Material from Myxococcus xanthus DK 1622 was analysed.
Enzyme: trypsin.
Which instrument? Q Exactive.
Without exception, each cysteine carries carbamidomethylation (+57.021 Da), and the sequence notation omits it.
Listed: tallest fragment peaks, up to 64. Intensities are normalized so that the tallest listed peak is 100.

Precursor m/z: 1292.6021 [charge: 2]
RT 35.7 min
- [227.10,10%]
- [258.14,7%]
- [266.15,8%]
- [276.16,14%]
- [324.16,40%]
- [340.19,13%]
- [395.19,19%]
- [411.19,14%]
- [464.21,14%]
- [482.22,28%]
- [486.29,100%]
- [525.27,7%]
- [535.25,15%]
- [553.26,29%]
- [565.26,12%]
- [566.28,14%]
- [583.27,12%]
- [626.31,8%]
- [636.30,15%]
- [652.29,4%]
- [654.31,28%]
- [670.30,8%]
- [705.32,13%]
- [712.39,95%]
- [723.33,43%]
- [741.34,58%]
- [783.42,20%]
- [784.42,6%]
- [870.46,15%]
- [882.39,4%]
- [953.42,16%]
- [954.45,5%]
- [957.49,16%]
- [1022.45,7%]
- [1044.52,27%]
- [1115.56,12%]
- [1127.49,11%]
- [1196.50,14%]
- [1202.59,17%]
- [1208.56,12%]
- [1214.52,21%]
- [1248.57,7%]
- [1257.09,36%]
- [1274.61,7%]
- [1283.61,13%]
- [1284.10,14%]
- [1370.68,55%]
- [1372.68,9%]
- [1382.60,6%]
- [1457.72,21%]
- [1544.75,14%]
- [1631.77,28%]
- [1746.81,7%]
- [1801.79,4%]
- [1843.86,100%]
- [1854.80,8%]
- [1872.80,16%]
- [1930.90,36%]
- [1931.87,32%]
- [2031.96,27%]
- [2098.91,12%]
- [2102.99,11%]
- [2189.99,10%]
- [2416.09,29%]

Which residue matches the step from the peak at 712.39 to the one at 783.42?
Observed difference: 71.03. Matching residue: alanine (A). Residue mass: 71.04.

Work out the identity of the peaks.
276.16 is y(2) +EK | 486.29 is y(4) +PL | 712.39 is y(6) +PE | 783.42 is y(7) +A | 870.46 is y(8) +S | 957.49 is y(9) +S | 1044.52 is y(10) +S | 1115.56 is y(11) +A | 1202.59 is y(12) +S | 1370.68 is y(14) +PA | 1457.72 is y(15) +S | 1544.75 is y(16) +S | 1631.77 is y(17) +S | 1746.81 is y(18) +D | 1843.86 is y(19) +P | 1930.90 is y(20) +S | 2031.96 is y(21) +T | 2102.99 is y(22) +A | 2189.99 is y(23) +S | 2416.09 is y(25) +PE | 1208.56 is y(25)++ | 1257.09 is y(26)++ +P | 266.15 is b(3) +APP | 395.19 is b(4) +E | 482.22 is b(5) +S | 553.26 is b(6) +A | 654.31 is b(7) +T | 741.34 is b(8) +S | 953.42 is b(10) +PD | 1127.49 is b(12) +SS | 1214.52 is b(13) +S | 1382.60 is b(15) +PA | 1801.79 is b(20) | 1872.80 is b(21) +A | 2098.91 is b(23) +PE | 258.14 is y(2)-H2O | 1248.57 is y(26)-NH3++ | 464.21 is b(5)-H2O | 535.25 is b(6)-H2O | 636.30 is b(7)-H2O | 723.33 is b(8)-H2O | 1022.45 is b(11)-H2O | 1196.50 is b(13)-H2O | 1854.80 is b(21)-H2O | 525.27 is a(6) | 626.31 is a(7) | 1283.61 is precursor-H2O++ | 1284.10 is precursor-NH3++ | 227.10 is int. PE | 324.16 is int. PPE | 340.19 is int. EPL | 411.19 is int. PPES | 566.28 is int. PEPLE | 583.27 is int. PPESAT

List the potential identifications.
APPESATSPDSSSPASASSSAPEPLEK
Confidence: secure

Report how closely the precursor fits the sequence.
+2.8 ppm, based on a calculated m/z of 1292.5985.

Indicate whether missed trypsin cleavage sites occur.
No missed sites.

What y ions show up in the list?
y2, y4, y6, y7, y8, y9, y10, y11, y12, y14, y15, y16, y17, y18, y19, y20, y21, y22, y23, y25 and y26.